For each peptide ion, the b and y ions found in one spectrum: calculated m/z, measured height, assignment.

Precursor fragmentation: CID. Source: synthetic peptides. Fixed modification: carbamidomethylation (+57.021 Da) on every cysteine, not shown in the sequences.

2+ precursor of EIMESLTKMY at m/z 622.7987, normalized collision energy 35
1) [1063.516, 100] (b9)
2) [1002.463, 18] (y8)
3) [932.476, 70] (b8)
4) [871.423, 12] (y7)
5) [804.381, 19] (b7)
6) [742.380, 19] (y6)
7) [703.333, 12] (b6)
8) [655.348, 9] (y5)
9) [590.249, 7] (b5)
10) [542.264, 23] (y4)
11) [532.262, 33] (b9²⁺)
12) [503.217, 5] (b4)
13) [501.735, 9] (y8²⁺)
14) [466.742, 35] (b8²⁺)
15) [441.217, 23] (y3)
16) [436.215, 11] (y7²⁺)
17) [374.174, 2] (b3)
18) [328.178, 2] (y5²⁺)
19) [313.122, 51] (y2)
20) [243.134, 5] (b2)
21) [182.081, 23] (y1)

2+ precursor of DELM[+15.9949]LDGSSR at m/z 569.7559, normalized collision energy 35
1) [964.393, 2] (b9)
2) [894.435, 25] (y8)
3) [877.361, 7] (b8)
4) [790.329, 6] (b7)
5) [781.351, 63] (y7)
6) [733.307, 21] (b6)
7) [634.315, 80] (y6)
8) [618.280, 26] (b5)
9) [521.231, 65] (y5)
10) [512.242, 9] (y9²⁺)
11) [505.196, 45] (b4)
12) [447.721, 100] (y8²⁺)
13) [406.204, 35] (y4)
14) [391.179, 5] (y7²⁺)
15) [358.161, 18] (b3)
16) [349.183, 8] (y3)
17) [262.151, 8] (y2)
18) [261.119, 6] (y5²⁺)
19) [245.077, 25] (b2)

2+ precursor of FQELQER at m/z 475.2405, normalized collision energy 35
1) [802.405, 2] (y6)
2) [775.362, 2] (b6)
3) [674.347, 100] (y5)
4) [646.320, 3] (b5)
5) [545.304, 22] (y4)
6) [518.261, 5] (b4)
7) [432.220, 12] (y3)
8) [405.177, 12] (b3)
9) [401.706, 5] (y6²⁺)
10) [304.162, 6] (y2)
11) [276.134, 42] (b2)
12) [175.119, 2] (y1)

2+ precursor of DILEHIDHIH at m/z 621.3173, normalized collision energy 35
1) [1086.558, 100] (b9)
2) [1013.516, 10] (y8)
3) [973.474, 29] (b8)
4) [900.432, 22] (y7)
5) [836.415, 33] (b7)
6) [771.390, 43] (y6)
7) [721.388, 28] (b6)
8) [634.331, 18] (y5)
9) [608.304, 21] (b5)
10) [563.804, 29] (y9²⁺)
11) [543.783, 6] (b9²⁺)
12) [521.247, 28] (y4)
13) [507.262, 68] (y8²⁺)
14) [487.241, 11] (b8²⁺)
15) [471.245, 7] (b4)
16) [450.720, 11] (y7²⁺)
17) [418.711, 2] (b7²⁺)
18) [406.220, 16] (y3)
19) [386.198, 12] (y6²⁺)
20) [361.198, 1] (b6²⁺)
21) [342.202, 9] (b3)
22) [317.669, 2] (y5²⁺)
23) [269.161, 10] (y2)
24) [229.118, 10] (b2)

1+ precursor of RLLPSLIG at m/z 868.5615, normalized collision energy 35
1) [793.529, 100] (b7)
2) [712.460, 1] (y7)
3) [680.445, 36] (b6)
4) [599.376, 7] (y6)
5) [567.361, 15] (b5)
6) [486.292, 21] (y5)
7) [480.329, 5] (b4)
8) [383.277, 23] (b3)
9) [270.192, 3] (b2)

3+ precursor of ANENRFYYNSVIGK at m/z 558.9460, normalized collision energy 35
1) [1090.557, 1] (y9)
2) [1058.469, 1] (b8)
3) [943.488, 10] (y8)
4) [895.406, 10] (b7)
5) [802.397, 15] (y13²⁺)
6) [780.425, 50] (y7)
7) [764.863, 1] (b13²⁺)
8) [745.375, 100] (y12²⁺)
9) [736.352, 27] (b12²⁺)
10) [732.342, 7] (b6)
11) [680.854, 43] (y11²⁺)
12) [679.810, 5] (b11²⁺)
13) [630.276, 8] (b10²⁺)
14) [623.833, 3] (y10²⁺)
15) [617.362, 37] (y6)
16) [586.760, 7] (b9²⁺)
17) [585.274, 3] (b5)
18) [545.782, 4] (y9²⁺)
19) [529.738, 21] (b8²⁺)
20) [503.319, 17] (y5)
21) [472.248, 4] (y8²⁺)
22) [448.206, 19] (b7²⁺)
23) [416.287, 10] (y4)
24) [390.716, 17] (y7²⁺)
25) [366.675, 4] (b6²⁺)
26) [317.218, 8] (y3)
27) [315.130, 4] (b3)
28) [309.184, 2] (y6²⁺)
29) [293.141, 2] (b5²⁺)
30) [252.163, 1] (y5²⁺)
31) [204.134, 6] (y2)
32) [186.087, 6] (b2)

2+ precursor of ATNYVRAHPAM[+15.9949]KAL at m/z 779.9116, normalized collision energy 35
1) [1109.625, 3] (y10)
2) [1081.554, 16] (b10)
3) [1010.517, 9] (b9)
4) [913.464, 100] (b8)
5) [744.393, 9] (y13²⁺)
6) [714.364, 31] (b13²⁺)
7) [705.368, 84] (b6)
8) [693.869, 6] (y12²⁺)
9) [678.846, 53] (b12²⁺)
10) [646.359, 53] (y6)
11) [636.848, 3] (y11²⁺)
12) [614.798, 16] (b11²⁺)
13) [549.307, 3] (y5)
14) [541.281, 9] (b10²⁺)
15) [478.269, 6] (y4)
16) [388.706, 3] (b7²⁺)
17) [331.234, 6] (y3)

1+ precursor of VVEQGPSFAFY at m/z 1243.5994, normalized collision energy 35
1) [1144.531, 2] (y10)
2) [1062.526, 100] (b10)
3) [1045.463, 52] (y9)
4) [916.420, 47] (y8)
5) [915.457, 82] (b9)
6) [844.420, 48] (b8)
7) [788.361, 59] (y7)
8) [731.340, 41] (y6)
9) [697.352, 6] (b7)
10) [634.287, 1] (y5)
11) [610.320, 19] (b6)
12) [547.255, 2] (y4)
13) [513.267, 4] (b5)
14) [456.245, 2] (b4)

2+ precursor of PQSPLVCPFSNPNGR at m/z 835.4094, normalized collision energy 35
1) [1495.700, 2] (b14)
2) [1444.700, 33] (y13)
3) [1438.678, 2] (b13)
4) [1357.668, 53] (y12)
5) [1324.635, 2] (b12)
6) [1260.615, 4] (y11)
7) [1227.583, 13] (b11)
8) [1147.531, 24] (y10)
9) [1113.540, 6] (b10)
10) [1048.463, 100] (y9)
11) [1026.508, 8] (b9)
12) [888.432, 72] (y8)
13) [879.439, 2] (b8)
14) [791.379, 14] (y7)
15) [786.883, 5] (y14²⁺)
16) [782.387, 24] (b7)
17) [722.854, 27] (y13²⁺)
18) [679.338, 23] (y12²⁺)
19) [644.311, 13] (y6)
20) [630.811, 3] (y11²⁺)
21) [622.356, 22] (b6)
22) [574.269, 3] (y10²⁺)
23) [557.279, 16] (y5)
24) [524.735, 5] (y9²⁺)
25) [523.287, 6] (b5)
26) [444.720, 6] (y8²⁺)
27) [443.236, 20] (y4)
28) [410.203, 1] (b4)
29) [396.193, 1] (y7²⁺)
30) [346.183, 2] (y3)
31) [313.151, 18] (b3)

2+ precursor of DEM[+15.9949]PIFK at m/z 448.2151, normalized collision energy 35
1) [749.317, 16] (b6)
2) [651.353, 100] (y5)
3) [602.249, 12] (b5)
4) [504.318, 95] (y4)
5) [407.265, 4] (y3)
6) [392.112, 30] (b3)
7) [390.702, 8] (y6²⁺)
8) [326.180, 7] (y5²⁺)
9) [294.181, 22] (y2)
10) [245.077, 37] (b2)
11) [147.113, 7] (y1)

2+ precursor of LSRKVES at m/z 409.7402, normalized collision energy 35
1) [713.430, 7] (b6)
2) [705.389, 10] (y6)
3) [618.357, 7] (y5)
4) [584.388, 44] (b5)
5) [485.319, 16] (b4)
6) [462.256, 4] (y4)
7) [357.224, 100] (b3)
8) [353.198, 19] (y6²⁺)
9) [334.161, 84] (y3)
10) [309.682, 4] (y5²⁺)
11) [292.698, 14] (b5²⁺)
12) [235.092, 5] (y2)
13) [201.123, 7] (b2)

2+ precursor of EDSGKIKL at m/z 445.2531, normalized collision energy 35
1) [760.456, 5] (y7)
2) [758.404, 40] (b7)
3) [645.429, 55] (y6)
4) [630.309, 14] (b6)
5) [558.397, 19] (y5)
6) [517.225, 5] (b5)
7) [501.376, 6] (y4)
8) [389.130, 19] (b4)
9) [380.732, 35] (y7²⁺)
10) [379.706, 57] (b7²⁺)
11) [373.281, 21] (y3)
12) [332.109, 2] (b3)
13) [323.218, 100] (y6²⁺)
14) [279.702, 2] (y5²⁺)
15) [260.197, 28] (y2)
16) [245.077, 17] (b2)
17) [132.102, 13] (y1)

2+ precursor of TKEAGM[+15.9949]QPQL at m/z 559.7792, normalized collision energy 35
1) [889.408, 23] (y8)
2) [859.398, 9] (b8)
3) [762.345, 86] (b7)
4) [760.366, 14] (y7)
5) [689.329, 23] (y6)
6) [634.286, 45] (b6)
7) [632.307, 5] (y5)
8) [509.255, 9] (y9²⁺)
9) [494.232, 100] (b9²⁺)
10) [487.251, 9] (b5)
11) [485.272, 82] (y4)
12) [430.230, 27] (b4)
13) [359.193, 77] (b3)
14) [357.213, 68] (y3)
15) [260.160, 9] (y2)
16) [230.150, 18] (b2)

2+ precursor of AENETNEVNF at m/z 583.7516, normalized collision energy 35
1) [1001.417, 100] (b9)
2) [966.416, 1] (y8)
3) [887.374, 40] (b8)
4) [852.373, 5] (y7)
5) [788.306, 28] (b7)
6) [723.331, 16] (y6)
7) [659.263, 21] (b6)
8) [622.283, 13] (y5)
9) [545.220, 28] (b5)
10) [508.240, 56] (y4)
11) [444.173, 25] (b4)
12) [379.198, 24] (y3)
13) [315.130, 1] (b3)
14) [280.129, 33] (y2)
15) [201.087, 2] (b2)
16) [166.086, 14] (y1)